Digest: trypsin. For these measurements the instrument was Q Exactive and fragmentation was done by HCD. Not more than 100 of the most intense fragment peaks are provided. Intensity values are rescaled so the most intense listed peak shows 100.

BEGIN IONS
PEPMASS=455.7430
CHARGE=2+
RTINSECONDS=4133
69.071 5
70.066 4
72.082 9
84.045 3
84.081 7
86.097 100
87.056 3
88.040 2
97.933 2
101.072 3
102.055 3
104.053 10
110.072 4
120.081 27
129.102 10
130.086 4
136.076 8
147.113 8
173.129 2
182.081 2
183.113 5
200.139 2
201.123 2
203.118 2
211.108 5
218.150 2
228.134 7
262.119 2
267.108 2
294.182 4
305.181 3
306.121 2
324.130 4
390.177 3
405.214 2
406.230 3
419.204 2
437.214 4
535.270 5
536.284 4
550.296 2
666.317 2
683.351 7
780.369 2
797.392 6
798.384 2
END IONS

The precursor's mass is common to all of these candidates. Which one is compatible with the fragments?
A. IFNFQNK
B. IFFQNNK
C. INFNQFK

C
Ion matches (b and y): 3 for A, 3 for B and 6 for C.

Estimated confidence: 0.99
Ion assignments: 84.05 (immonium Q-17), 84.08 (immonium K-17), 86.10 (immonium L/I), 87.06 (immonium N), 101.07 (immonium Q), 120.08 (immonium F), 129.10 (y(1)-18), 130.09 (y(1)-17), 147.11 (y(1)), 200.14 (a(2)), 211.11 (b(2)-17), 228.13 (b(2)), 262.12 (internal-NF), 294.18 (y(2)), 390.18 (internal-FNQ), 405.21 (y(3)-17), 536.28 (y(4)), 683.35 (y(5)), 780.37 (y(6)-17), 797.39 (y(6))